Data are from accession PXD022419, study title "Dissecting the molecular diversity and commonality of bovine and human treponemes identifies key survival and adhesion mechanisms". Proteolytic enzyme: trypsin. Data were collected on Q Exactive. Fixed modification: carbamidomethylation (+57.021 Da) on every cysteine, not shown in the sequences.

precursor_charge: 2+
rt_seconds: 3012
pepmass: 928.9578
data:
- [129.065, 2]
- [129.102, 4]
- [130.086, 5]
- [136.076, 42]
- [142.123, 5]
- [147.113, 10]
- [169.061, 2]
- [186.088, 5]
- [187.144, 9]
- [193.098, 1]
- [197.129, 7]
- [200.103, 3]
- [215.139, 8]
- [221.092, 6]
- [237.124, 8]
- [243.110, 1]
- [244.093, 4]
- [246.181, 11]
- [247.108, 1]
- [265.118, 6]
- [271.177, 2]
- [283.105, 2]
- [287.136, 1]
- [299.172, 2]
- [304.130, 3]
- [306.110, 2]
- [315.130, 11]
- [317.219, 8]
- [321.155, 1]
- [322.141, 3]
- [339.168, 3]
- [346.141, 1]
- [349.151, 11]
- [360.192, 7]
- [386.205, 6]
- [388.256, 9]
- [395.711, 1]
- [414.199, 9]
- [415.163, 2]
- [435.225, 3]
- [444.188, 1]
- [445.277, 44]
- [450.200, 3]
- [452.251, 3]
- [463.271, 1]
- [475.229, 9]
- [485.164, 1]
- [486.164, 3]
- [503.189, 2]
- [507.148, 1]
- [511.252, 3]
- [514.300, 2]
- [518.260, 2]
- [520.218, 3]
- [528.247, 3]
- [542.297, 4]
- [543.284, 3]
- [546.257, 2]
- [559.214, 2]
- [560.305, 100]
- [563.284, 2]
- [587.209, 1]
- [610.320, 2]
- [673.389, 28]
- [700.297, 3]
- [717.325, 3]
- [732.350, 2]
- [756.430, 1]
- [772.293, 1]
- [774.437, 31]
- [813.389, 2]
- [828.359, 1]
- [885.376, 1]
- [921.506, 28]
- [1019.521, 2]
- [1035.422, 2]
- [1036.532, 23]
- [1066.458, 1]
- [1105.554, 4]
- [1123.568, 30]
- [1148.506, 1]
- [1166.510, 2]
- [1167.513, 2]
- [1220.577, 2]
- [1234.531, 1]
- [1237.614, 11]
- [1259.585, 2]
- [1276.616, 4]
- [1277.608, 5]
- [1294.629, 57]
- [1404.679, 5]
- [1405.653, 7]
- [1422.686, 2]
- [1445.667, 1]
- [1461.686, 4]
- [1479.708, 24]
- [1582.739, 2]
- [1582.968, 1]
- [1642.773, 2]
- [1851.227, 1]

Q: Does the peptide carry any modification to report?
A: Yes: deamidation on N13.

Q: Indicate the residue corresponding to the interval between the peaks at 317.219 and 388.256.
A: Between the peaks lies a gap of 71.037, matching alanine (A), for which the residue mass is 71.037.

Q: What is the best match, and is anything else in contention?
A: LTYGQGNSDFTIN[+0.9840]GAAVK, 99%

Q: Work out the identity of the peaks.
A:
560.305 y6
1294.629 y13
445.277 y5
136.076 Y immonium
774.437 y8
1123.568 y11
921.506 y9
673.389 y7
1479.708 y15
1036.532 y10
246.181 y2
315.130 int. N[+0.9840]GAA
1237.614 y12
349.151 int. YGQ
147.113 y1
187.144 a2
388.256 y4
215.139 b2
317.219 y3
237.124 int. TY-CO
360.192 b3-H2O
1405.653 y14-NH3
197.129 b2-H2O
221.092 int. YG
265.118 int. TY
186.088 int. GQ
1277.608 y13-NH3
130.086 y1-NH3
1404.679 y14-H2O
129.102 y1-H2O
1276.616 y13-H2O
1461.686 y15-H2O
1105.554 y11-H2O
244.093 int. N[+0.9840]GA
543.284 y6-NH3
717.325 b7-NH3
322.141 int. TYG
452.251 y9-H2O^2
304.130 int. TYG-H2O
200.103 int. GAA
435.225 b4
450.200 int. TYGQ
546.257 b5-NH3
299.172 int. GAAV
1642.773 y16
1220.577 y12-NH3
1167.513 b11-H2O isotope
129.065 int. GA
1166.510 b11-H2O
1422.686 y14
563.284 b5
1066.458 b10-NH3
193.098 int. YG-CO
756.430 y8-H2O
243.110 int. GQG
247.108 int. TY-H2O

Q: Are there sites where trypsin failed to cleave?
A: There are none.

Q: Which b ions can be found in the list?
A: b2, b4 and b5.

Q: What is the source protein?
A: Adhesin domain-containing protein (FUT82_16380, A0AAE6IWG9, Treponema phagedenis), residues 188 to 205; number of other genes with the same peptide: 1.

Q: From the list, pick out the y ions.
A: y1, y2, y3, y4, y5, y6, y7, y8, y9, y10, y11, y12, y13, y14, y15 and y16.